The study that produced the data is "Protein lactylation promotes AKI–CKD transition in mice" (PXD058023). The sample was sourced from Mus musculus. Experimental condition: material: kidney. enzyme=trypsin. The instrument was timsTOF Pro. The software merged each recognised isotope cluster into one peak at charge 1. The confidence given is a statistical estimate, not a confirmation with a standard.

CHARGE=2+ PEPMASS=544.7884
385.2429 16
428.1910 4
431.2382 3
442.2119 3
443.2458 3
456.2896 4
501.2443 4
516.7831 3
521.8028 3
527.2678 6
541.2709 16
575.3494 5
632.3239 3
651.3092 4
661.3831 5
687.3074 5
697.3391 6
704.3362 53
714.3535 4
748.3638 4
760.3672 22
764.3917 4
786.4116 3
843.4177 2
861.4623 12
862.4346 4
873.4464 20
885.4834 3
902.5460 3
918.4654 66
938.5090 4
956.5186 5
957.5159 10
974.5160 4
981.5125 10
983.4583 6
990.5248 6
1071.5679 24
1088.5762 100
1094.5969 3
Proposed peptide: GLK[hydroxyisobutyryl]YIHSAN (prob. 90%)
Modifications: hydroxyisobutyrylation on K3
Elemental formula: C49H77N13O15
Cleavage: one end was not made by the enzyme
Stretches of unproven order: G1-L2, H6-S7
Explained peaks: 1088.5762 parent, 918.4654 y7, 704.3362 y6, 541.2709 y5, 385.2429 b3, 687.3074 y6-NH3, 956.5186 b8, 661.3831 b5, 428.1910 y4, 938.5090 b8-H2O, 501.2443 int(YIHS), 885.4834 b7, 443.2458 b7²⁺